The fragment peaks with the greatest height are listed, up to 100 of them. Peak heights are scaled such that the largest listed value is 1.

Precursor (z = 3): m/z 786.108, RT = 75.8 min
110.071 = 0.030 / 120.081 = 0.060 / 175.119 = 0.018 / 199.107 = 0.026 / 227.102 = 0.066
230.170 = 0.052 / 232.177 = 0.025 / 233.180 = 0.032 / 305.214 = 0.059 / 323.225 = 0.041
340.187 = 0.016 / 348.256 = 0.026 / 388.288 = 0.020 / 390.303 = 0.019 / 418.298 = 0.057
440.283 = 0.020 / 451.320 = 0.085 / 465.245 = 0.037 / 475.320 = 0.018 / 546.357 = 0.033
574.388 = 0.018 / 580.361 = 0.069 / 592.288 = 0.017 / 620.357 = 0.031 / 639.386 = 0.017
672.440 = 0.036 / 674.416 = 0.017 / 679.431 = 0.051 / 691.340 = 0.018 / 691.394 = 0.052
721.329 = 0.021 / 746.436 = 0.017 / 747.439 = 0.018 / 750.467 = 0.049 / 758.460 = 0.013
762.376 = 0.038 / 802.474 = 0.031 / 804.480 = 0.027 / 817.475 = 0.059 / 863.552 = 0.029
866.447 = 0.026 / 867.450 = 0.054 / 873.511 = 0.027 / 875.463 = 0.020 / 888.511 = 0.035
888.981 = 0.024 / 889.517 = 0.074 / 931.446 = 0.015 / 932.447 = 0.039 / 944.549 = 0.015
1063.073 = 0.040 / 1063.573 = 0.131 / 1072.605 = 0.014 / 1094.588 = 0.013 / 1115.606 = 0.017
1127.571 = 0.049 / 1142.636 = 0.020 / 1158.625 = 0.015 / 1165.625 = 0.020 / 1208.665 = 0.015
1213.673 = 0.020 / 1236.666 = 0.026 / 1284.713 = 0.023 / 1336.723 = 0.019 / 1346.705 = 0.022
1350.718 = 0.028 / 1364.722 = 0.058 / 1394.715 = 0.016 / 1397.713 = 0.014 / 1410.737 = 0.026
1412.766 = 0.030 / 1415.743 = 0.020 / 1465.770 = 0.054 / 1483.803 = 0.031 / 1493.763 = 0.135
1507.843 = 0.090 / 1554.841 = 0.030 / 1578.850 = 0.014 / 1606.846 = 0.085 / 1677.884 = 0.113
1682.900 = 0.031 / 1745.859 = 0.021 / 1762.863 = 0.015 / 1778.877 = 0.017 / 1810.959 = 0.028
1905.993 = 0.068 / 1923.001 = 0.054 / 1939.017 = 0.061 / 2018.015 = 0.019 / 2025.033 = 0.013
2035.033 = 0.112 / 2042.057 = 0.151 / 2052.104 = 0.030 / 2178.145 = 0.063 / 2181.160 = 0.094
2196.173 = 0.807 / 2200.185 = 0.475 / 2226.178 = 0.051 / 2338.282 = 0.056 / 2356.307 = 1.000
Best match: (+304.21)-LQQQAAQAAQELAVEK(+304.21), carrying a sodium ion in place of a proton (+21.982 Da) at an undetermined site (90%)
Source protein: Early endosome antigen 1 (Eea1, A0A8I6AIN6) | Protein's organism: Rattus norvegicus | Observed mass: 2355.302 Da
Peak identities: [(451.320, "y1"), (580.361, "y2"), (679.431, "y3"), (750.467, "y4"), (863.552, "y5"), (1142.636, "y7"), (1213.673, "y8"), (1284.713, "y9"), (1412.766, "y10"), (1483.803, "y11"), (1554.841, "y12"), (1682.900, "y13"), (1810.959, "y14"), (1939.017, "y15"), (418.298, "b1"), (546.357, "b2"), (674.416, "b3"), (802.474, "b4"), (873.511, "b5"), (944.549, "b6"), (1072.605, "b7"), (1493.763, "b11"), (1606.846, "b12"), (1677.884, "b13"), (1905.993, "b15"), (390.303, "a1"), (1465.770, "a11"), (1578.850, "a12"), (2356.307, "p"), (305.214, "whole tag")]

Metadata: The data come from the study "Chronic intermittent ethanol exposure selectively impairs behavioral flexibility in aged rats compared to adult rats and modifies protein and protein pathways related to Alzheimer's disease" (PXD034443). Taxonomy: Rattus norvegicus. Sample details: material: hippocampus; time: aged (70 weeks old at start); tmt mix: ethanol gavage and water gavage rats; fraction: 24. Proteins were proteolysed with trypsin. The instrument used was Q Exactive HF.